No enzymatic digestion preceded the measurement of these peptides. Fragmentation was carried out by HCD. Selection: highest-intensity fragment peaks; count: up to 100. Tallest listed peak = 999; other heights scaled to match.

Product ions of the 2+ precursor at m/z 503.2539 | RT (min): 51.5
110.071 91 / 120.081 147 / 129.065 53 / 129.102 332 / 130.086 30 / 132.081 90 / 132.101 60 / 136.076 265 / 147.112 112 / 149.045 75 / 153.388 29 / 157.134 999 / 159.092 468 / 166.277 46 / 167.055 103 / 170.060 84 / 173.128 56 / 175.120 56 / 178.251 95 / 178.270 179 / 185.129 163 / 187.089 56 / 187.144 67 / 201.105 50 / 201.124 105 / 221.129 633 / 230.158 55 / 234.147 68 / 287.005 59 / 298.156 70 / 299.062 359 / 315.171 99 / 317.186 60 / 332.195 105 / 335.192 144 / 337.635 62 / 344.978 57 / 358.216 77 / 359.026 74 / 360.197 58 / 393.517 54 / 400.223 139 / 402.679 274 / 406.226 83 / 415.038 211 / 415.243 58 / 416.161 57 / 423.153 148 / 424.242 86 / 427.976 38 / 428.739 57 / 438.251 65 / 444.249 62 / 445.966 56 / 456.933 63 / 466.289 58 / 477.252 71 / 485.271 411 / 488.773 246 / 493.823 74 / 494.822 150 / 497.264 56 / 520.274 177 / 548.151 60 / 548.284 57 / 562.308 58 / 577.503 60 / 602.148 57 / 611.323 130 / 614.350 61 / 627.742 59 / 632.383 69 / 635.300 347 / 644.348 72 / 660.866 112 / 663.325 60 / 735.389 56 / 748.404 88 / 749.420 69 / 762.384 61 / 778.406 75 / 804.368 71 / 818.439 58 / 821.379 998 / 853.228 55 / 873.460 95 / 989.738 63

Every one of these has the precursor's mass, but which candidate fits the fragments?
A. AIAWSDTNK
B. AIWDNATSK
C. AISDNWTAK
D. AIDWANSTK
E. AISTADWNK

Select B (AIWDNATSK). Matches among the b and y ions: 3 for A, 8 for B, 3 for C, 5 for D and 4 for E.

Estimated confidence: 99%
Fragment assignments:
147.112	y1 +K
234.147	y2 +S
335.192	y3 +T
406.226	y4 +A
520.274	y5 +N
635.300	y6 +D
821.379	y7 +W
185.129	b2 +AI
129.102	y1-H2O
130.086	y1-NH3
317.186	y3-H2O
402.679	y7-NH3^2
157.134	a2
159.092	imm. W